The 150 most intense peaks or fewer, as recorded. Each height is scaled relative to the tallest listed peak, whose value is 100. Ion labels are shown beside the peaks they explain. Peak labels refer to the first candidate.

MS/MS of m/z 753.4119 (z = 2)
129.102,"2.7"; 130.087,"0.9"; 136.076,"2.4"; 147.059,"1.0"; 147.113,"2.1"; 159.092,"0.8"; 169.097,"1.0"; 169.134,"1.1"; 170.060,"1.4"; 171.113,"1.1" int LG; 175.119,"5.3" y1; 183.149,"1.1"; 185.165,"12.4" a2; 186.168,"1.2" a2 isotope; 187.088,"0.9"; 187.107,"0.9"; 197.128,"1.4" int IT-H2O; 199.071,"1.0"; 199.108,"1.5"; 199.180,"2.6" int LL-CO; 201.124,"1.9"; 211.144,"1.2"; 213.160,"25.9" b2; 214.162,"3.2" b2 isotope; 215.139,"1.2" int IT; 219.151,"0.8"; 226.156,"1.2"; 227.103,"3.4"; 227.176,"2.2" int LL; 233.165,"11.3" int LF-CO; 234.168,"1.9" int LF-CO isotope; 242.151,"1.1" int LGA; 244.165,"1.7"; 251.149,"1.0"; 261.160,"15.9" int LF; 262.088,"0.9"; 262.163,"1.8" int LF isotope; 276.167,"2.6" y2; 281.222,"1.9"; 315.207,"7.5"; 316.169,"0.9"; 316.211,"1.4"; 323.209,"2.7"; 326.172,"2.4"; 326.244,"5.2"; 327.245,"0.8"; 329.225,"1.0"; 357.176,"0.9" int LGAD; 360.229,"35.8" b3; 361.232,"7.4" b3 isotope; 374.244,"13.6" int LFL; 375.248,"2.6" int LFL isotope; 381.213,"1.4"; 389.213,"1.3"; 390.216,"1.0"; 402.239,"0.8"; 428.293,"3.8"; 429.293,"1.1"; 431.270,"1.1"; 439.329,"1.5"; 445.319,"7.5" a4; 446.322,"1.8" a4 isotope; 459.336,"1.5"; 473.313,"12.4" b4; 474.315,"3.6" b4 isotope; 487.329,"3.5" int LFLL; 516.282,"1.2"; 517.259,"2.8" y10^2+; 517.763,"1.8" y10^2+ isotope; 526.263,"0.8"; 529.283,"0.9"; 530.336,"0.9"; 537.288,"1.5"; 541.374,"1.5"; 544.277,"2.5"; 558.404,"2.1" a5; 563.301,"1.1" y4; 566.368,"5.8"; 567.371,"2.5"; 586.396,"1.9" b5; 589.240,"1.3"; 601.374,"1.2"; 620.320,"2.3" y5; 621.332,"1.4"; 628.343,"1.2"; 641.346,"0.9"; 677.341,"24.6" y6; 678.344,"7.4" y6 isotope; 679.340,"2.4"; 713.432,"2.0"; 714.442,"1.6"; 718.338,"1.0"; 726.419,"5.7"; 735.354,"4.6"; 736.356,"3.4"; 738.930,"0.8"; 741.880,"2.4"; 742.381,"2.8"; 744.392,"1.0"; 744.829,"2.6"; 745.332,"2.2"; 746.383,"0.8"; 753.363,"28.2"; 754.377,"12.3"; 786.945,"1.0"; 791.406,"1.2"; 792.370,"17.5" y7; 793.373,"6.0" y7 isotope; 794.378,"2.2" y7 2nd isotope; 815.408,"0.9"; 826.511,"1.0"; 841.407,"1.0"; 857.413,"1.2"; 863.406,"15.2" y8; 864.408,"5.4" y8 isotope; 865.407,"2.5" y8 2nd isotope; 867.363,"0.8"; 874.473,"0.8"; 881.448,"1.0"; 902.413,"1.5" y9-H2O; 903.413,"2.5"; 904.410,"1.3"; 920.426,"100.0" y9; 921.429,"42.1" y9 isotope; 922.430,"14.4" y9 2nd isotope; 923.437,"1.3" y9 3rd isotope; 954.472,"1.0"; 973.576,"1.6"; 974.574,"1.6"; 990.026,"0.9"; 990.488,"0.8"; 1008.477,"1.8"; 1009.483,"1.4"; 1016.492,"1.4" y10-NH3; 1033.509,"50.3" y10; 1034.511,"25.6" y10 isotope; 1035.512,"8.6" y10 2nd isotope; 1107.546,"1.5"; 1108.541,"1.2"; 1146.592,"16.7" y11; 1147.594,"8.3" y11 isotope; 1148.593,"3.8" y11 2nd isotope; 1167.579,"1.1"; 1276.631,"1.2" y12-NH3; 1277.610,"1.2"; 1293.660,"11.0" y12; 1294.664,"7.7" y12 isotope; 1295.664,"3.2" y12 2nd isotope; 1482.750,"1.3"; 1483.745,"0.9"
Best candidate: VLFLLGADGGC(+71.04)ITR
Est. probability: 0.75

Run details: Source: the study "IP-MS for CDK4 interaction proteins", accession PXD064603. The biological material was derived from Homo sapiens. Conditions of this sample: strain: HEK-293T; material: cells; genotype: Flag-CDK4 overexpression; treatment: anti-Flag immunoprecipitation; time: 48 h after transfection; extract: Flag M2-agarose pull-down, SDS-PAGE. Digestion enzyme: trypsin. Tandem mass spectra were obtained on Orbitrap Fusion Lumos by means of HCD fragmentation.